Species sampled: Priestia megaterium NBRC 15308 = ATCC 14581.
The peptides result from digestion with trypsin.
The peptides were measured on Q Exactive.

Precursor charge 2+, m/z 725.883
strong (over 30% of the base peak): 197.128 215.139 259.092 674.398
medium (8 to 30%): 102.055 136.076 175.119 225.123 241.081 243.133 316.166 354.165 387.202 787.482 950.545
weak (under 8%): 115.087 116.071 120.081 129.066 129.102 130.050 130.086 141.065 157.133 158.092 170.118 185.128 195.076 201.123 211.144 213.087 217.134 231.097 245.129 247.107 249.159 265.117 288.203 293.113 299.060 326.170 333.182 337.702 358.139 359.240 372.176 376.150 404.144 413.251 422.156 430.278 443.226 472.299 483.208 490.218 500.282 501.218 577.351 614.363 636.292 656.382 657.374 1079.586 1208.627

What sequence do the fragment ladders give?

In neutral form, the 2+ precursor at m/z 725.883 has a mass of 1449.751 Da.

From the C-terminus, the y series, with water plus one proton (19.018) as its origin:
y1 175.119: +156.101 = R
y2 288.203: +113.084 = L/I
y3 359.240: +71.037 = A
y4 430.278: +71.038 = A
y5 577.351: +147.073 = F
y6 674.398: +97.047 = P
y7 787.482: +113.084 = L/I
y8 950.545: +163.063 = Y
y9 1079.586: +129.041 = E
y10 1208.627: +129.041 = E
From the end of the y ladder to the whole peptide (MH+): 242.13 = perhaps E + L/I, or K + N (order unknown)

Stepping through the b ions from the N-terminus, beginning from a proton (1.007):
b2 243.133: +242.126 = perhaps E + L/I, or K + N (order unknown)
b3 372.176: +129.043 = E
b4 501.218: +129.042 = E

Result: [gap 242.126]EEYLPFAALR, incomplete where a mass is shown. L = Leu or Ile.

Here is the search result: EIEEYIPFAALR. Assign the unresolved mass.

242.126 = EI (calculated 242.127)
Its calculated mass is 1449.750 Da, and the precursor gives 1449.751.

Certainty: almost certain, 99%
What each peak is: a1+ 102.055; immonium F 120.081; immonium Y 136.076; int AL-CO 157.133; y1-NH3+ 158.092; y1+ 175.119; int AL 185.128; int IP 211.144; a2+ 215.139; int PF-CO 217.134; b2-H2O+ 225.123; int EE-CO 231.097; int EE-H2O 241.081; b2+ 243.133; int PF 245.129; int EE 259.092; int EY-CO 265.117; y2+ 288.203; int EY 293.113; int PFA 316.166; y6++ 337.702; b3-H2O+ 354.165; y3+ 359.240; b3+ 372.176; int PFAA 387.202; int EEY-H2O 404.144; y4-NH3+ 413.251; int EEY 422.156; y4+ 430.278; b4-H2O+ 483.208; b4+ 501.218; y5+ 577.351; y6-NH3+ 657.374; y6+ 674.398; y7+ 787.482; y8+ 950.545; y9+ 1079.586; y10+ 1208.627